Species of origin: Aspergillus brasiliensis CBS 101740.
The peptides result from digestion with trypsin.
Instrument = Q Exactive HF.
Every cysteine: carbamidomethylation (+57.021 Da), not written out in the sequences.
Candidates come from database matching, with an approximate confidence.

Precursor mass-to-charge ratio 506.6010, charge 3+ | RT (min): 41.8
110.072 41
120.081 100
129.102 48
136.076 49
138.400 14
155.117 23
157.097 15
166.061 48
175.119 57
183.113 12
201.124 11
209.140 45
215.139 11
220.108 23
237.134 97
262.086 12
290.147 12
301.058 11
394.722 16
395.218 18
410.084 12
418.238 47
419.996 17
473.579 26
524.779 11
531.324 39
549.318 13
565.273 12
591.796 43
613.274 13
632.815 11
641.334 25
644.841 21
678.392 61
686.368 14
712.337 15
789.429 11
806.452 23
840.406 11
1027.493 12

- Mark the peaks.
  175.119	y1 +R
290.147	y2 +D
418.238	y3 +K
531.324	y4 +L
678.392	y5 +F
806.452	y6 +Q
591.796	y10++
641.334	y11++ +V
473.579	y12+++ +H
237.134	b2 +VH
565.273	b6
712.337	b7 +F
840.406	b8 +Q
789.429	y6-NH3
394.722	y6-H2O++
395.218	y6-NH3++
632.815	y11-NH3++
209.140	a2
129.102	internal VG-CO
157.097	internal VG
110.072	immonium H
120.081	immonium F

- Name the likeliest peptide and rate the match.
  * VHVGDGFQFLKDR: near certain, 99%